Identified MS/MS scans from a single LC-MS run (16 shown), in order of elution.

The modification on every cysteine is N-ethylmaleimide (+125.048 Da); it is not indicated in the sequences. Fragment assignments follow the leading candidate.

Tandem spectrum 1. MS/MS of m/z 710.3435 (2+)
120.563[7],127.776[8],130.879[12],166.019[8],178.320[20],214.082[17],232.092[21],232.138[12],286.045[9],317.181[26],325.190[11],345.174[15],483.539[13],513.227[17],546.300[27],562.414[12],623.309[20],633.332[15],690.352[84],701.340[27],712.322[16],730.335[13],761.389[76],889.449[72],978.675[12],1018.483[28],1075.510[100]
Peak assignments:
232.14 y2 +GR
546.30 y6
633.33 y7 +S
690.35 y8 +G
761.39 y9 +A
889.45 y10 +Q
1018.48 y11 +E
1075.51 y12 +G
623.31 y14^2+ +GL
232.09 b3 +SSG
345.17 b4 +L
730.34 b8
214.08 b3-18
513.23 b6-18
712.32 b8-18
317.18 a4
701.34 prec-18^2+
Likeliest peptide: SSGLGEQAGSSAGVGR, very strong
Calculated mass: 1418.6750 Da
Precursor neutral mass: 1418.672 Da
Stretches of unproven order: S11-V14, G15-R16

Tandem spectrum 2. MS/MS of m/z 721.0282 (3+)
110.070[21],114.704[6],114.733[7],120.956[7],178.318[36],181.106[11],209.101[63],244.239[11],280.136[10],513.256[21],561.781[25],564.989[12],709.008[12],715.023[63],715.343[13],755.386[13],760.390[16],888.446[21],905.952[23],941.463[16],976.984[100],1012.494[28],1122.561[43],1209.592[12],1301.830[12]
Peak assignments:
760.39 y8
888.45 y10 +GA
513.26 y11^2+ +H
1122.56 y12 +P
561.78 y12^2+
1209.59 y13 +S
755.39 y17^2+
905.95 y20^2+ +TSL
941.46 y21^2+ +A
976.98 y22^2+ +A
1012.49 y23^2+ +A
209.10 b2 +HA
280.14 b3 +A
181.11 a2
715.02 prec-18^3+
715.34 prec-17^3+
110.07 imm H
Likeliest peptide: HAAATSLAASASPHGASTSGPVGR, strong
Calculated mass: 2160.0672 Da
Precursor neutral mass: 2160.063 Da
Stretches of unproven order: T5-L7, A8-A11, G15-A16, S17-R24

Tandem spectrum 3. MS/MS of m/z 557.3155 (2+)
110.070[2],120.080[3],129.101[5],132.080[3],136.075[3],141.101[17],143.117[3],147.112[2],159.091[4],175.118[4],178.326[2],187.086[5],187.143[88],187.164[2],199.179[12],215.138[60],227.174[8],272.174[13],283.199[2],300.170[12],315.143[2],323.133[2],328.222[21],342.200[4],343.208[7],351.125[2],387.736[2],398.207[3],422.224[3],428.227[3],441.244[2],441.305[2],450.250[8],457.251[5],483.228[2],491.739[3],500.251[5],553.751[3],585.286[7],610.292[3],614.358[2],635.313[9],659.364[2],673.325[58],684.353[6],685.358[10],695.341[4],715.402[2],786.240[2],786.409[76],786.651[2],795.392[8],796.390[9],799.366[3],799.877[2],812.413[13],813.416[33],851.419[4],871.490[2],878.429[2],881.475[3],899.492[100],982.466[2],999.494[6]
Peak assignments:
175.12 y1 +R
343.21 y3 +PA
457.25 y4 +N
673.33 y6 +DT
786.41 y7 +L
899.49 y8 +I
450.25 y8^2+
215.14 b2 +TI
328.22 b3 +I
441.31 b4 +L
881.48 y8-18
441.24 y8-18^2+
187.14 a2
199.18 int II-28
227.17 int II
342.20 int ILD
Likeliest peptide: TIILDTNPAR, very strong
Calculated mass: 1112.6190 Da
Precursor neutral mass: 1112.616 Da
Stretches of unproven order: T1-I2, D5-T6, P8-A9
Likely interfering peptide: LWQVYSTSK [z=2] - y1 147.11, b2 300.17, y4 422.22, b3 428.23, y5 585.29, y6 684.35, y7 812.41

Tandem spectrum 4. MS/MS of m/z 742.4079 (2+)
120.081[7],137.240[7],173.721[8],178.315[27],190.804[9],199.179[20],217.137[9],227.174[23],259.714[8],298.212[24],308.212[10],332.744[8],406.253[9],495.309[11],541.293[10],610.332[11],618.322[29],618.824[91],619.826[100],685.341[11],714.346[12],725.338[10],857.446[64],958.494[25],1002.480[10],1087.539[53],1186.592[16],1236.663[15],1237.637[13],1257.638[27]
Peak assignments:
857.45 y9
958.49 y10 +T
1087.54 y11 +E
1186.59 y12 +V
1257.64 y13 +A
227.17 b2 +IL
298.21 b3 +A
199.18 a2
Likeliest peptide: ILAVETPEGAGATVR, strong
Calculated mass: 1482.8042 Da
Precursor neutral mass: 1482.801 Da
Stretches of unproven order: P7-R15

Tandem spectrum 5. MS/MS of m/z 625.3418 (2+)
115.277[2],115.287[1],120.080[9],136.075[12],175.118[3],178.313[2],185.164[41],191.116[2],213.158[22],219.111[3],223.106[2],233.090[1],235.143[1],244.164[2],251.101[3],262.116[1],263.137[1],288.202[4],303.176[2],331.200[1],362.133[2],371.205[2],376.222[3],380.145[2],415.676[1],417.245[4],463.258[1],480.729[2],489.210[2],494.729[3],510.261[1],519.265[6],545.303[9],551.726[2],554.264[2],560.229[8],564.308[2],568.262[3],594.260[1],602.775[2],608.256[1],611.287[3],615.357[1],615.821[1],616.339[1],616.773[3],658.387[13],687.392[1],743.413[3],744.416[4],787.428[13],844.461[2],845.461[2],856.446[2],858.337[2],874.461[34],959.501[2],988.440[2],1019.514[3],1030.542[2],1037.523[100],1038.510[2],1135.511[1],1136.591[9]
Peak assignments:
175.12 y1 +R
288.20 y2 +L
417.25 y3 +E
545.30 y4 +Q
658.39 y5 +I
787.43 y6 +E
874.46 y7 +S
1037.52 y8 +Y
519.27 y8^2+
1136.59 y9 +V
213.16 b2 +IV
376.22 b3 +Y
463.26 b4 +S
856.45 y7-18
1019.51 y8-18
510.26 y8-18^2+
185.16 a2
616.34 prec-18^2+
223.11 int YS-28
233.09 int YS-18
235.14 int VY-28
251.10 int YS
263.14 int VY
362.13 int YSE-18
380.15 int YSE
136.08 imm Y
Likeliest peptide: IVYSEIQELR, very strong
Calculated mass: 1248.6714 Da
Precursor neutral mass: 1248.669 Da
Stretches of unproven order: none
Likely interfering peptide: FAANTGAQAIAGR [z=2] - b2 219.11, y3 303.18, y6 615.36, y8 743.41, y9 844.46

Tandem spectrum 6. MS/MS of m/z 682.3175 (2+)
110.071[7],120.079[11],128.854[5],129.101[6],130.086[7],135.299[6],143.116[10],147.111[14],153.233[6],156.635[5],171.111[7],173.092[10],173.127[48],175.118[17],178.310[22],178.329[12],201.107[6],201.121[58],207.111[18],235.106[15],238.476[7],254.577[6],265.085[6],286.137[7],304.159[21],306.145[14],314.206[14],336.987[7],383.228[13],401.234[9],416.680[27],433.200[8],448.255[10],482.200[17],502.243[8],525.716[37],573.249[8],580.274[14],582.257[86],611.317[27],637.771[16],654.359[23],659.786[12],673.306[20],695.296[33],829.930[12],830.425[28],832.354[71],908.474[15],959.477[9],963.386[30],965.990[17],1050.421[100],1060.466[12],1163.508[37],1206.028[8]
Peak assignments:
175.12 y1 +R
304.16 y2 +E
433.20 y3 +E
580.27 y4 +F
695.30 y5 +D
832.35 y6 +H
416.68 y6^2+
963.39 y7 +M
482.20 y7^2+
1050.42 y8 +S
525.72 y8^2+
1163.51 y9 +L
582.26 y9^2+
201.12 b2 +SL
314.21 b3 +L
401.23 b4 +S
1060.47 b9
573.25 y9-18^2+
383.23 b4-18
173.13 a2
673.31 prec-18^2+
110.07 imm H
120.08 imm F
Likeliest peptide: SLLSMHDFEER, very strong
Calculated mass: 1362.6238 Da
Precursor neutral mass: 1362.620 Da
Stretches of unproven order: S1-L2

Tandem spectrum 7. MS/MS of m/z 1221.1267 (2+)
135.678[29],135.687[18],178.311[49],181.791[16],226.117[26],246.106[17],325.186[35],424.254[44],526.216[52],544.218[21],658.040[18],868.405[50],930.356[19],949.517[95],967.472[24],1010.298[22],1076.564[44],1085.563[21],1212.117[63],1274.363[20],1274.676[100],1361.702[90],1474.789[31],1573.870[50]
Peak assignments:
1076.56 y10
1274.68 y12 +PT
1361.70 y13 +S
1474.79 y14 +L
1573.87 y15 +V
949.52 y18^2+ +PQV
544.22 b5
868.41 b8 +PQV
967.47 b9 +V
526.22 b5-18
1212.12 prec-18^2+
226.12 int PQ
325.19 int PQV
424.25 int PQVV
Likeliest peptide: (pyro)-QTETTPQVVLSPTPSQSSSLSRK, strong
Calculated mass: 2440.2445 Da
Precursor neutral mass: 2440.239 Da
Stretches of unproven order: Q1-T5, P6-V8, P12-T13, P14-K23

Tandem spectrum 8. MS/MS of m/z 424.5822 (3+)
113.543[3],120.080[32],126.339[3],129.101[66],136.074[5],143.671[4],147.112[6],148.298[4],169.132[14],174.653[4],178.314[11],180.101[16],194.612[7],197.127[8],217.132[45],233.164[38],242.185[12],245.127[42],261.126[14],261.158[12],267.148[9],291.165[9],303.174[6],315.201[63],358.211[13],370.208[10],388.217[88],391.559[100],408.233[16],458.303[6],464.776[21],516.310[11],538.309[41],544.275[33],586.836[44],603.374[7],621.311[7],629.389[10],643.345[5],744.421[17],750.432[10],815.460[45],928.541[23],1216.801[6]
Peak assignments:
147.11 y1 +K
291.17 y3 +SG
388.22 y4 +P
194.61 y4^2+
516.31 y5 +K
629.39 y6 +L
315.20 y6^2+
744.42 y7 +D
815.46 y8 +A
408.23 y8^2+
928.54 y9 +I
464.78 y9^2+
538.31 y10^2+ +F
586.84 y11^2+ +P
391.56 y11^3+
197.13 b2 +VP
643.35 b6
129.10 y1-18
370.21 y4-18
169.13 a2
217.13 int PF-28
233.16 int FI-28
242.19 int LK
245.13 int PF
261.16 int FI
358.21 int PFI
544.28 int PFIAD
120.08 imm F
Likeliest peptide: VPFIADLKPSGK, very strong
Calculated mass: 1270.7285 Da
Precursor neutral mass: 1270.725 Da
Stretches of unproven order: S10-G11

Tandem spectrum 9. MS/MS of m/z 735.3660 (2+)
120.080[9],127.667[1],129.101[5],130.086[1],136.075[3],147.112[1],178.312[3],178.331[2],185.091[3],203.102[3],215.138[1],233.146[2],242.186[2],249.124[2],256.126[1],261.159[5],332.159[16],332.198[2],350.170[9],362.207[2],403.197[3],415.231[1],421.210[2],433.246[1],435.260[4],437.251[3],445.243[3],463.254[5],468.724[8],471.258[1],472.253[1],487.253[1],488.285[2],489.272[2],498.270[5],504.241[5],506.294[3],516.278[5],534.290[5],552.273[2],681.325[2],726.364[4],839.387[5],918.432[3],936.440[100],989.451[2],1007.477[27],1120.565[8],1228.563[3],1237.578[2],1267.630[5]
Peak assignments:
437.25 y3 +YVR
552.27 y4 +D
681.33 y5 +E
839.39 y7 +GT
936.44 y8 +P
468.72 y8^2+
1007.48 y9 +A
504.24 y9^2+
1120.57 y10 +L
1267.63 y11 +F
203.10 b2 +TT
350.17 b3 +F
463.25 b4 +L
534.29 b5 +A
918.43 y8-18
185.09 b2-18
332.16 b3-18
445.24 b4-18
516.28 b5-18
435.26 a4
506.29 a5
726.36 prec-18^2+
249.12 int TF
261.16 int FL
332.20 int FLA
362.21 int TFL
433.25 int TFLA
120.08 imm F
136.08 imm Y
Likeliest peptide: TTFLAPGTEDYVR, very strong
Calculated mass: 1468.7198 Da
Precursor neutral mass: 1468.717 Da
Stretches of unproven order: G7-T8, Y11-R13

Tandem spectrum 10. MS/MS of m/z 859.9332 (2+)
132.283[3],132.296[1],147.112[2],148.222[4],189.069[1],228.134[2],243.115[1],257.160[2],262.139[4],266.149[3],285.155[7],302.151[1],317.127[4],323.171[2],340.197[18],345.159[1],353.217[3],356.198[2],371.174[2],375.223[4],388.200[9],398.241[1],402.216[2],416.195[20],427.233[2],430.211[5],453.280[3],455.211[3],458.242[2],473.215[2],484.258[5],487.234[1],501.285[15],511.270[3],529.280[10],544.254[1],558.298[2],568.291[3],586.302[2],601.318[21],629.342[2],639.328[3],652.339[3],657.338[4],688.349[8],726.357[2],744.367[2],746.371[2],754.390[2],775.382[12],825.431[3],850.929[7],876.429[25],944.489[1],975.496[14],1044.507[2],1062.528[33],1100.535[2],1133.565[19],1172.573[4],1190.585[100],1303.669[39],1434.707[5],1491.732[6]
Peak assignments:
147.11 y1 +K
262.14 y2 +D
375.22 y3 +L
601.32 y5 +PE
688.35 y6 +S
775.38 y7 +S
876.43 y8 +T
975.50 y9 +V
1062.53 y10 +S
1133.57 y11 +A
1190.59 y12 +G
1303.67 y13 +I
652.34 y13^2+
1434.71 y14 +M
1491.73 y15 +G
746.37 y15^2+
228.13 b3 +AGV
285.16 b4 +G
416.20 b5 +M
529.28 b6 +I
586.30 b7 +G
657.34 b8 +A
744.37 b9 +S
944.49 b11 +VT
487.23 y4-17
1172.57 y12-18
511.27 b6-18
568.29 b7-18
639.33 b8-18
726.36 b9-18
825.43 b10-18
1100.54 b13-18
257.16 a4
388.20 a5
501.29 a6
629.34 a8
850.93 prec-18^2+
189.07 int GM
302.15 int GMI
345.16 int GVGM
455.21 int PELD
Likeliest peptide: AGVGMIGASVTSSPELDK, very strong
Calculated mass: 1717.8557 Da
Precursor neutral mass: 1717.852 Da
Stretches of unproven order: A1-V3, P14-E15

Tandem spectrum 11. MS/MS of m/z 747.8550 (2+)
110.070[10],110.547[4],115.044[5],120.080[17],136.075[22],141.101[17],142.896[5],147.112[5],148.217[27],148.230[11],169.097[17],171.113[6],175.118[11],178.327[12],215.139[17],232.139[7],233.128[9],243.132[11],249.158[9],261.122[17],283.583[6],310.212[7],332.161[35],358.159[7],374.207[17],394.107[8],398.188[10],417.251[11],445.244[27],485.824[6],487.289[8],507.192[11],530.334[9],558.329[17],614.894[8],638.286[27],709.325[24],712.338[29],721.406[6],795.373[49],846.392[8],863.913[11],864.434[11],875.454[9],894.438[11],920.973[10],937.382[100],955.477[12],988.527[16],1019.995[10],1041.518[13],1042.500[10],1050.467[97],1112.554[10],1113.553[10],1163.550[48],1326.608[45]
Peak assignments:
175.12 y1 +R
232.14 y2 +G
638.29 y6
709.33 y7 +A
937.38 y8 +C
1050.47 y9 +L
1163.55 y10 +L
1326.61 y11 +Y
712.34 y12^2+ +P
169.10 b2 +AP
332.16 b3 +Y
445.24 b4 +L
558.33 b5 +L
141.10 a2
417.25 a4
530.33 a5
233.13 int PY-28
261.12 int PY
374.21 int PYL
487.29 int PYLL
136.08 imm Y
Likeliest peptide: APYLLCAGGYEGR, very strong
Calculated mass: 1493.6973 Da
Precursor neutral mass: 1493.695 Da
Stretches of unproven order: G8-E11

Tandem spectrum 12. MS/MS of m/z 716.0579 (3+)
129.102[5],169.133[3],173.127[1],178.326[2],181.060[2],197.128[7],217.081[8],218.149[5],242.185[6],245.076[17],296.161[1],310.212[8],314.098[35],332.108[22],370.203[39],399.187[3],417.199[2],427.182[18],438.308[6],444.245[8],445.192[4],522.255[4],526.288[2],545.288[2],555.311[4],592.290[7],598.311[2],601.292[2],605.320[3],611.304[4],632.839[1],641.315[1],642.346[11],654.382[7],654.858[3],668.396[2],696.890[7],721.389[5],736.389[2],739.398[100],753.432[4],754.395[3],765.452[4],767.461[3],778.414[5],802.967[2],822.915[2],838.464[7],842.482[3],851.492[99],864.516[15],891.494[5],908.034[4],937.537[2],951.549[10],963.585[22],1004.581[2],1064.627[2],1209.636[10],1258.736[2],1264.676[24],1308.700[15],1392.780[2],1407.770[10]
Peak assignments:
218.15 y2 +AK
444.25 y4 +PE
545.29 y5 +T
642.35 y6 +P
739.40 y7 +P
370.20 y7^2+
838.46 y8 +V
937.54 y9 +V
1264.68 y12 +PTE
632.84 y12^2+
1392.78 y13 +K
696.89 y13^2+
753.43 y14^2+ +I
802.97 y15^2+ +V
851.49 y16^2+ +P
908.03 y17^2+ +L
951.55 y18^2+ +S
245.08 b2 +DE
332.11 b3 +S
445.19 b4 +L
641.32 b6 +PV
754.40 b7 +I
1209.64 b11
605.32 b11^2+
1308.70 b12 +V
654.86 b12^2+
1407.77 b13 +V
129.10 y1-18
721.39 y7-18
842.48 y16-18^2+
314.10 b3-18
427.18 b4-18
736.39 b7-18
891.49 b17-18^2+
217.08 a2
417.20 a4
169.13 int PV-28
197.13 int PV
242.19 int IK
296.16 int PPT
310.21 int LPV
399.19 int TPEA
438.31 int PVIK
522.26 int PPTPE
526.29 int PTEVV
Likeliest peptide: DESLPVIKPTEVVPPTPEAK, very strong
Calculated mass: 2145.1569 Da
Precursor neutral mass: 2145.152 Da
Stretches of unproven order: D1-E2, P9-E11, P17-E18, A19-K20

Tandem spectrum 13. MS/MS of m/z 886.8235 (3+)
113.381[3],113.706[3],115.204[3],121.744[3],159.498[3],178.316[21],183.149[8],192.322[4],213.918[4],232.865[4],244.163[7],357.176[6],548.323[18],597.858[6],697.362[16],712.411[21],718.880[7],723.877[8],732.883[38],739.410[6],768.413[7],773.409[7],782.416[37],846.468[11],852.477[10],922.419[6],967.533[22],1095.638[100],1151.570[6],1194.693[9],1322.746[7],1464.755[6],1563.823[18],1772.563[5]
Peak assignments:
244.16 y2 +PK
1095.64 y10
548.32 y10^2+
597.86 y11^2+ +V
846.47 y17^2+
712.41 b6
967.53 b9 +PSA
697.36 b14^2+
1464.76 b15 +A
732.88 b15^2+
1563.82 b16 +V
782.42 b16^2+
723.88 b15-18^2+
773.41 b16-18^2+
Likeliest peptide: TFRPPIPSAPSGQGAVPIASQIELPK, strong
Calculated mass: 2657.4541 Da
Precursor neutral mass: 2657.449 Da
Stretches of unproven order: T1-I6, P7-A9, P10-G14, P17-L24, P25-K26

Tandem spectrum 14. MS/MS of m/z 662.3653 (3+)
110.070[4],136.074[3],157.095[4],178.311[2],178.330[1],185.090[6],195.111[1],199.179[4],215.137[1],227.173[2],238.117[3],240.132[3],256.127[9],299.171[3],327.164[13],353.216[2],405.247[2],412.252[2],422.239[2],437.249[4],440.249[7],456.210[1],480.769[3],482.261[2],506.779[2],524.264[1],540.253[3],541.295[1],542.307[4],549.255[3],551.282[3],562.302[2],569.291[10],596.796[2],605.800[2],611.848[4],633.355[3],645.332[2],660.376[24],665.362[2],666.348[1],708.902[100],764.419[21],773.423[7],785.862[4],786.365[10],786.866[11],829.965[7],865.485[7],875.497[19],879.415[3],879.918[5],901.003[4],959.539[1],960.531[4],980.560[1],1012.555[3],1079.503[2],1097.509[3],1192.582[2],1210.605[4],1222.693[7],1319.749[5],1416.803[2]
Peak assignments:
437.25 y3 +YVR
665.36 y5 +LD
875.50 y7 +PI
1012.56 y8 +H
506.78 y8^2+
1222.69 y10 +PL
611.85 y10^2+
1319.75 y11 +P
660.38 y11^2+
1416.80 y12 +P
708.90 y12^2+
773.42 y13^2+ +E
829.97 y14^2+ +L
865.49 y15^2+ +A
901.00 y16^2+ +A
633.36 y17^3+ +P
185.09 b2 +SP
256.13 b3 +A
327.16 b4 +A
440.25 b5 +L
569.29 b6 +E
666.35 b7 +P
764.42 y13-18^2+
238.12 b3-18
422.24 b5-18
551.28 b6-18
157.10 a2
299.17 a4
412.25 a5
541.30 a6
195.11 int PP
199.18 int IL-28
227.17 int IL
240.13 int PAA
353.22 int PAAL
405.25 int PPPL
482.26 int PAALE
542.31 int PPPLH
110.07 imm H
136.07 imm Y
Likeliest peptide: SPAALEPPPLHPILDYVR, very strong
Calculated mass: 1984.0782 Da
Precursor neutral mass: 1984.074 Da
Stretches of unproven order: P9-L10, P12-I13, L14-D15, Y16-R18

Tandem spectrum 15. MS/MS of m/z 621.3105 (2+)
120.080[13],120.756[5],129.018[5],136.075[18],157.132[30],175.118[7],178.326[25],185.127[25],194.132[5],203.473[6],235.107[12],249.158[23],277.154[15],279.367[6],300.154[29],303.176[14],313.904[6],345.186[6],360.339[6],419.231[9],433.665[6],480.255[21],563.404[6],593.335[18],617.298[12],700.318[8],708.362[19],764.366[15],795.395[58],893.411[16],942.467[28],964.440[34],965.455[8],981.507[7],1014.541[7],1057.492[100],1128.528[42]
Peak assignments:
175.12 y1 +R
480.26 y4 +FTG
593.34 y5 +I
708.36 y6 +D
795.40 y7 +S
942.47 y8 +F
1057.49 y9 +D
1128.53 y10 +A
185.13 b2 +IA
300.15 b3 +D
157.13 a2
235.11 int FS
120.08 imm F
Likeliest peptide: IADFSDIFTGR, very strong
Calculated mass: 1240.6088 Da
Precursor neutral mass: 1240.606 Da
Stretches of unproven order: F8-G10

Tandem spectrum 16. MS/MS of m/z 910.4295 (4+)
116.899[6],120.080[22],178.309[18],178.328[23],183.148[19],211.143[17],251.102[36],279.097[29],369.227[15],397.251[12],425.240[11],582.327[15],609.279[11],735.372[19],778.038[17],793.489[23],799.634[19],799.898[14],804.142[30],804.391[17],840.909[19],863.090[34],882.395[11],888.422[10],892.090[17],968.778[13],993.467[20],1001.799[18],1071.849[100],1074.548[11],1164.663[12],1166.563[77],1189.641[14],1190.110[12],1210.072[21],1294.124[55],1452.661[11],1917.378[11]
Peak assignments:
369.23 y3 +PPR
793.49 y7
397.25 y7^2+
582.33 y10^2+ +PWS
1074.55 y20^2+
1166.56 y22^2+ +PS
778.04 y22^3+
1210.07 y23^2+ +S
1294.12 y25^2+ +PA
863.09 y25^3+
892.09 y26^3+ +S
1452.66 y28^2+ +DD
968.78 y28^3+
1001.80 y29^3+ +V
1071.85 y31^3+ +PL
804.14 y31^4+
840.91 y32^4+ +F
279.10 b2 +DY
735.37 b6
251.10 a2
183.15 int PL-28
211.14 int PL
425.24 int PLVD
120.08 imm F
804.39 y31^4+ 13C
Likeliest peptide: DYFPLVDDSPASPSSSSSSHTSHSPWSPLLTPPR, strong
Calculated mass: 3637.6961 Da
Precursor neutral mass: 3637.689 Da
Stretches of unproven order: D1-Y2, P4-L5, P10-A11, P13-S14, S15-S24, P25-S27, P28-T31, P32-R34

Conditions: Organisms in this study: Yarrowia lipolytica and Rhodotorula toruloides. Sample details: strain: IFO0880; material: cells; method: label-free data-dependent acquisition, Orbitrap Fusion Lumos. enzyme=trypsin. Fragmentation was carried out by HCD.